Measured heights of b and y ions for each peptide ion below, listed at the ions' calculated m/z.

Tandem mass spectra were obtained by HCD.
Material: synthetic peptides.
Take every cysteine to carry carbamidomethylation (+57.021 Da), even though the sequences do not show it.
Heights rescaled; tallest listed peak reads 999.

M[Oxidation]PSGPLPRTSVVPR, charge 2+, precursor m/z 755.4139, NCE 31
x 175.119; h 785; annotation y1
x 272.172; h 999; annotation y2
x 371.240; h 211; annotation y3
x 557.341; h 188; annotation y5
x 589.854; h 331; annotation y11++
x 619.832; h 252; annotation b12++
x 633.370; h 370; annotation y12++
x 658.388; h 208; annotation y6
x 681.896; h 455; annotation y13++
x 911.542; h 165; annotation y8
x 1238.656; h 922; annotation b12

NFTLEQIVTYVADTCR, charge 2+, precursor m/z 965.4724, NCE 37
x 175.119; h 236; annotation y1
x 262.119; h 644; annotation b2
x 335.150; h 85; annotation y2
x 363.166; h 302; annotation b3
x 436.197; h 999; annotation y3
x 476.250; h 58; annotation b4
x 551.224; h 163; annotation y4
x 605.293; h 59; annotation b5
x 622.261; h 308; annotation y5
x 721.330; h 282; annotation y6
x 733.352; h 70; annotation b6
x 846.436; h 39; annotation b7
x 884.393; h 368; annotation y7
x 985.441; h 711; annotation y8
x 1084.509; h 933; annotation y9
x 1197.593; h 450; annotation y10
x 1325.652; h 350; annotation y11
x 1454.694; h 290; annotation y12
x 1567.778; h 131; annotation y13
x 1668.826; h 74; annotation y14

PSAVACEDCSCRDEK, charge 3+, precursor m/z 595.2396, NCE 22
x 147.113; h 37; annotation y1
x 185.092; h 313; annotation b2
x 256.129; h 209; annotation b3
x 276.155; h 574; annotation y2
x 355.198; h 199; annotation b4
x 426.235; h 79; annotation b5
x 477.692; h 279; annotation y7++
x 535.206; h 53; annotation y8++
x 586.265; h 258; annotation b6
x 679.742; h 213; annotation y10++
x 707.314; h 56; annotation y5
x 715.261; h 671; annotation y11++
x 754.782; h 939; annotation b13++
x 764.795; h 464; annotation y12++
x 800.313; h 999; annotation y13++
x 819.303; h 81; annotation b14++
x 830.335; h 96; annotation b8
x 843.829; h 981; annotation y14++

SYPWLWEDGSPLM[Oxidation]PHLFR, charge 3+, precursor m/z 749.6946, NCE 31
x 175.119; h 199; annotation y1
x 251.103; h 136; annotation b2
x 322.187; h 188; annotation y2
x 335.195; h 128; annotation y5++
x 513.781; h 312; annotation y8++
x 643.322; h 276; annotation y11++
x 669.383; h 999; annotation y5
x 707.843; h 238; annotation y12++
x 800.882; h 591; annotation y13++
x 816.419; h 179; annotation y6
x 857.424; h 354; annotation y14++
x 950.464; h 215; annotation y15++
x 998.991; h 242; annotation y16++
x 1026.555; h 422; annotation y8
x 1170.609; h 165; annotation y10
x 1285.636; h 164; annotation y11
x 1414.678; h 104; annotation y12

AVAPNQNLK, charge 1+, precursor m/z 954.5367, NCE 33
x 147.113; h 27; annotation y1
x 171.113; h 34; annotation b2
x 242.150; h 39; annotation b3
x 260.197; h 18; annotation y2
x 339.203; h 16; annotation b4
x 374.240; h 130; annotation y3
x 453.246; h 14; annotation b5
x 502.298; h 117; annotation y4
x 581.304; h 60; annotation b6
x 616.341; h 96; annotation y5
x 713.394; h 999; annotation y6
x 784.431; h 370; annotation y7
x 808.431; h 64; annotation b8

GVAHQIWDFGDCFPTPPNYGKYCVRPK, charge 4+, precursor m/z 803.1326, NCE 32
x 147.113; h 45; annotation y1
x 157.097; h 23; annotation b2
x 228.134; h 16; annotation b3
x 244.166; h 23; annotation y2
x 365.193; h 42; annotation b4
x 396.711; h 24; annotation b7++
x 400.267; h 20; annotation y3
x 454.225; h 22; annotation b8++
x 493.252; h 158; annotation b5
x 493.591; h 90; annotation y12+++
x 504.276; h 13; annotation y8++
x 556.270; h 19; annotation b10++
x 559.624; h 26; annotation y14+++
x 606.336; h 311; annotation b6
x 642.830; h 23; annotation y10++
x 659.366; h 18; annotation y5
x 691.356; h 138; annotation y11++
x 739.882; h 999; annotation y12++
x 790.406; h 73; annotation y13++
x 792.415; h 99; annotation b7
x 822.429; h 50; annotation y6
x 838.932; h 256; annotation y14++
x 907.442; h 187; annotation b8
x 912.467; h 53; annotation y15++
x 992.482; h 34; annotation y16++
x 1007.545; h 29; annotation y8
x 1054.510; h 64; annotation b9
x 1078.506; h 35; annotation y18++
x 1226.559; h 50; annotation b11
x 1381.704; h 60; annotation y11
x 1386.590; h 37; annotation b12
x 1478.757; h 50; annotation y12
x 1533.658; h 19; annotation b13

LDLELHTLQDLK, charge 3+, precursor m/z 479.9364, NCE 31
x 147.113; h 457; annotation y1
x 229.118; h 651; annotation b2
x 260.197; h 999; annotation y2
x 342.202; h 21; annotation b3
x 375.224; h 120; annotation y3
x 427.740; h 286; annotation y7++
x 471.245; h 31; annotation b4
x 484.282; h 234; annotation y8++
x 503.282; h 123; annotation y4
x 548.803; h 165; annotation y9++
x 605.346; h 436; annotation y10++
x 616.366; h 177; annotation y5
x 662.859; h 643; annotation y11++
x 717.414; h 582; annotation y6
x 822.436; h 104; annotation b7
x 854.473; h 524; annotation y7
x 967.557; h 213; annotation y8
x 1063.578; h 23; annotation b9
x 1096.600; h 67; annotation y9
x 1178.605; h 62; annotation b10

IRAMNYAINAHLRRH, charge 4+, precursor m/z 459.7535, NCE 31
x 156.077; h 207; annotation y1
x 270.192; h 22; annotation b2
x 291.185; h 13; annotation y4++
x 293.660; h 33; annotation b5++
x 312.178; h 7; annotation y2
x 339.534; h 24; annotation y8+++
x 341.230; h 38; annotation b3
x 359.715; h 9; annotation y5++
x 363.213; h 8; annotation y9+++
x 375.192; h 41; annotation b6++
x 395.233; h 57; annotation y6++
x 410.710; h 13; annotation b7++
x 417.567; h 7; annotation y10+++
x 452.255; h 552; annotation y7++
x 472.270; h 110; annotation b4
x 508.797; h 999; annotation y8++
x 544.315; h 604; annotation y9++
x 574.974; h 20; annotation y14+++
x 586.313; h 487; annotation b5
x 625.847; h 123; annotation y10++
x 682.868; h 26; annotation y11++
x 749.376; h 195; annotation b6
x 820.413; h 86; annotation b7

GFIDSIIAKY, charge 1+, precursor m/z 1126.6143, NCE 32
x 205.097; h 192; annotation b2
x 310.176; h 416; annotation y2
x 318.181; h 315; annotation b3
x 381.213; h 369; annotation y3
x 433.208; h 428; annotation b4
x 494.297; h 461; annotation y4
x 520.240; h 999; annotation b5
x 607.381; h 95; annotation y5
x 633.324; h 745; annotation b6
x 694.413; h 132; annotation y6
x 746.408; h 253; annotation b7
x 809.440; h 80; annotation y7
x 817.445; h 104; annotation b8
x 922.524; h 46; annotation y8
x 945.540; h 33; annotation b9

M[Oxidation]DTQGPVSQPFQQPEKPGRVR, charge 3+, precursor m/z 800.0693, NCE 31
x 175.119; h 60; annotation y1
x 263.070; h 449; annotation b2
x 274.187; h 11; annotation y2
x 292.685; h 76; annotation y5++
x 356.732; h 42; annotation y6++
x 364.117; h 156; annotation b3
x 469.780; h 155; annotation y8++
x 492.176; h 49; annotation b4
x 533.809; h 33; annotation y9++
x 549.197; h 57; annotation b5
x 584.363; h 35; annotation y5
x 597.839; h 27; annotation y10++
x 671.373; h 18; annotation y11++
x 712.458; h 39; annotation y6
x 719.899; h 433; annotation y12++
x 745.319; h 9; annotation b7
x 783.929; h 94; annotation y13++
x 827.445; h 332; annotation y14++
x 876.979; h 52; annotation y15++
x 925.505; h 563; annotation y16++
x 938.553; h 30; annotation y8
x 954.016; h 999; annotation y17++
x 960.409; h 7; annotation b9
x 1018.045; h 261; annotation y18++
x 1068.569; h 152; annotation y19++
x 1126.083; h 55; annotation y20++
x 1438.791; h 9; annotation y12

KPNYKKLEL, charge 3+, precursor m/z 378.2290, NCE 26
x 132.102; h 128; annotation y1
x 226.155; h 9; annotation b2
x 261.145; h 15; annotation y2
x 315.713; h 3; annotation y5++
x 316.182; h 4; annotation b5++
x 340.198; h 9; annotation b3
x 374.229; h 6; annotation y3
x 380.229; h 8; annotation b6++
x 397.245; h 9; annotation y6++
x 436.771; h 17; annotation b7++
x 454.266; h 53; annotation y7++
x 501.293; h 42; annotation b8++
x 502.324; h 43; annotation y4
x 502.792; h 999; annotation y8++
x 630.419; h 27; annotation y5
x 631.356; h 23; annotation b5
x 793.482; h 42; annotation y6
x 907.525; h 30; annotation y7

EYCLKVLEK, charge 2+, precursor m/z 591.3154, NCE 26
x 147.113; h 553; annotation y1
x 276.155; h 288; annotation y2
x 293.113; h 188; annotation b2
x 389.239; h 289; annotation y3
x 445.262; h 716; annotation y7++
x 453.144; h 258; annotation b3
x 488.308; h 343; annotation y4
x 526.794; h 718; annotation y8++
x 566.228; h 80; annotation b4
x 616.403; h 508; annotation y5
x 694.323; h 26; annotation b5
x 729.487; h 593; annotation y6
x 793.391; h 135; annotation b6
x 889.518; h 999; annotation y7
x 906.475; h 173; annotation b7
x 1035.518; h 244; annotation b8
x 1052.581; h 17; annotation y8